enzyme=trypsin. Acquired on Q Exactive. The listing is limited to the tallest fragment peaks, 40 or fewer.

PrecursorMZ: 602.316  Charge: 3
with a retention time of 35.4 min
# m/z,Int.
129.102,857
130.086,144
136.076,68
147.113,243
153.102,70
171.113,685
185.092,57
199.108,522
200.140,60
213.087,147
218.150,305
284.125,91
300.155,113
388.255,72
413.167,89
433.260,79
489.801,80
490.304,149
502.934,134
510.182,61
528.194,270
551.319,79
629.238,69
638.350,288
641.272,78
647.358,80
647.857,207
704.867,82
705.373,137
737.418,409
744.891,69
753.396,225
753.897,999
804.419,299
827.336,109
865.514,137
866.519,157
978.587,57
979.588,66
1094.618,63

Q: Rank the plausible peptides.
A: TPTPDAEDIKVSYGIAK
Estimated confidence: near certain, 99%
Close rivals: n/a

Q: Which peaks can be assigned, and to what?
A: y1-18 = 129.102, y1-17 = 130.086, imm Y = 136.076, y1 = 147.113, a2 = 171.113, internal PD-28 = 185.092, b2 = 199.108, y2-18 = 200.140, internal PD = 213.087, y2 = 218.150, internal PDA = 284.125, b3 = 300.155, y4 = 388.255, internal PDAE = 413.167, y8^2+ = 433.260, y9^2+ = 489.801, internal PDAED = 528.194, y5 = 551.319, y6 = 638.350, y12^2+ = 647.358, y13^2+ = 704.867, y13^2+ 13C = 705.373, y7 = 737.418, y14^2+ = 753.396, b8 = 827.336, y8 = 865.514

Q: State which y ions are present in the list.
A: y1, y2, y4, y5, y6, y7, y8, y9, y12, y13 and y14.